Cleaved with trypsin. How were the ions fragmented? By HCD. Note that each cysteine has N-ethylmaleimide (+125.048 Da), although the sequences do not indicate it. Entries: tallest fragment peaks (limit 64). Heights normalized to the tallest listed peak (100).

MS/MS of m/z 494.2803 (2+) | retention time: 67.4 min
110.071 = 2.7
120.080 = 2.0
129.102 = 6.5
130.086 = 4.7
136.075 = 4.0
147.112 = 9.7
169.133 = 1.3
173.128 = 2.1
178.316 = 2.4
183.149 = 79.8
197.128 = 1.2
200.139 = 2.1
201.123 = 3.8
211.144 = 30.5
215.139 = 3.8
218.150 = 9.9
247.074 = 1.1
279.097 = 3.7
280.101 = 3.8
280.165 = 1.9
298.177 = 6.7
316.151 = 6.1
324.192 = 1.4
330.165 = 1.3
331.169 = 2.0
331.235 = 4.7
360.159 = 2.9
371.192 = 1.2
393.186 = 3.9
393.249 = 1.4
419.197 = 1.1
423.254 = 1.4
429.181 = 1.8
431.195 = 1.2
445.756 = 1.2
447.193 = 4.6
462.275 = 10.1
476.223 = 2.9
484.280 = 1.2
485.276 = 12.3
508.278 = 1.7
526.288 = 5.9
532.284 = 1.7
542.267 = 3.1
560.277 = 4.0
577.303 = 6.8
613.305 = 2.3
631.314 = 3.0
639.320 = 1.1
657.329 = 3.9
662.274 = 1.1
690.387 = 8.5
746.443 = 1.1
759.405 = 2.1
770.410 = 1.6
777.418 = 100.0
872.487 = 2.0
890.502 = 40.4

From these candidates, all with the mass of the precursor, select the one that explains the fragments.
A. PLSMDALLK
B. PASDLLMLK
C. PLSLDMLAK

PLSLDMLAK, option C. The b and y ion matches total 7 for A, 3 for B and 14 for C.

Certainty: 99%
Marked peaks: y1-H2O (129.102); y1-NH3 (130.086); y1 (147.112); a2 (183.149); y2-H2O (200.139); y2-NH3 (201.123); b2 (211.144); y2 (218.150); int. DM (247.074); b3-H2O (280.165); b3 (298.177); int. SLD (316.151); y3 (331.235); int. LDM (360.159); b4-H2O (393.249); int. DMLA (431.195); y8++ (445.756); int. SLDM (447.193); y4 (462.275); precursor-H2O++ (485.276); b5-H2O (508.278); b5 (526.288); y5-NH3 (560.277); y5 (577.303); b6-H2O (639.320); b6 (657.329); y6 (690.387); y7-H2O (759.405); b7 (770.410); y7 (777.418); y8-H2O (872.487); y8 (890.502)